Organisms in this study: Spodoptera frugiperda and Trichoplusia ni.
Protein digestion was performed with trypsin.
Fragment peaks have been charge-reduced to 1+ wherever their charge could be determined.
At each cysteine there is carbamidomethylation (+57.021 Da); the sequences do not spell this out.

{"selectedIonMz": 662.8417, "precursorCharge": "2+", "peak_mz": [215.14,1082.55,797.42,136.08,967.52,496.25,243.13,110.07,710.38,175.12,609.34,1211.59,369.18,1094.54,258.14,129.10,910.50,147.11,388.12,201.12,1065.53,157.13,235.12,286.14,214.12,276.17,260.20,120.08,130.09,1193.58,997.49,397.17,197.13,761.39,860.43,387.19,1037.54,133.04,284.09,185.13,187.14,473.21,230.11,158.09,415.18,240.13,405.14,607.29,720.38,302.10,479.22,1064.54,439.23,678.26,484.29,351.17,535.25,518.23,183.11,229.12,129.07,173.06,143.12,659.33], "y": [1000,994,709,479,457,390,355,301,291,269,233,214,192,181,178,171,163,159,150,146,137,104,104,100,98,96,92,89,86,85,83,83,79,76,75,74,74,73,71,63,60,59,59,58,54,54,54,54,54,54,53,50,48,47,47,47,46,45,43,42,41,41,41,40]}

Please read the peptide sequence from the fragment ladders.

The precursor appears at m/z 662.8417 with charge 2+; its neutral mass is 1323.669 Da.

From a start of water plus a proton (19.018), the y ions read from the C-terminal end:
y1 175.12: +156.10 = R
y2 276.17: +101.05 = T
y3 439.23: +163.06 = Y
y4 496.25: +57.02 = G
y5 609.34: +113.09 = L/I
y6 710.38: +101.04 = T
y7 797.42: +87.04 = S
y8 910.50: +113.08 = L/I
y9 967.52: +57.02 = G
y10 1082.55: +115.03 = a mass that would fit D
y11 1211.59: +129.04 = E
Step from the last y ion to MH+: 113.09 = L/I

b-ion ladder, read starting at the N-terminus, from a single proton (1.007):
b2 243.13: +242.12 = tentatively E + L/I, or K + N, order unknown
b4 415.18: +172.05 = tentatively D + G, order unknown

What the steps support is LE[115.03]GLSTLGYTR; they leave the rest open. L stands for leucine or isoleucine, which have the same mass.

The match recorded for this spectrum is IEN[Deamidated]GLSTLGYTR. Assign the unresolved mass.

- N[Deamidated]: calculated 115.027, observed 115.03
Its calculated mass is 1323.667 Da, and the precursor gives 1323.669.

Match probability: 99%
Marked peaks:
ion	m/z
a2	215.14
y10	1082.55
y7	797.42
immonium Y	136.08
y9	967.52
y4	496.25
b2	243.13
y6	710.38
y1	175.12
y5	609.34
y11	1211.59
y8	910.50
internal LS	201.12
y10-NH3	1065.53
internal N[Deamidated]GL	286.14
y2	276.17
y11-H2O	1193.58
b4-H2O	397.17
a4	387.19
internal EN[Deamidated]G-H2O	284.09
y1-NH3	158.09
b4	415.18
internal EN[Deamidated]G	302.10
y4-NH3	479.22
y10-H2O	1064.54
y3	439.23
internal LS-H2O	183.11
internal N[Deamidated]G	173.06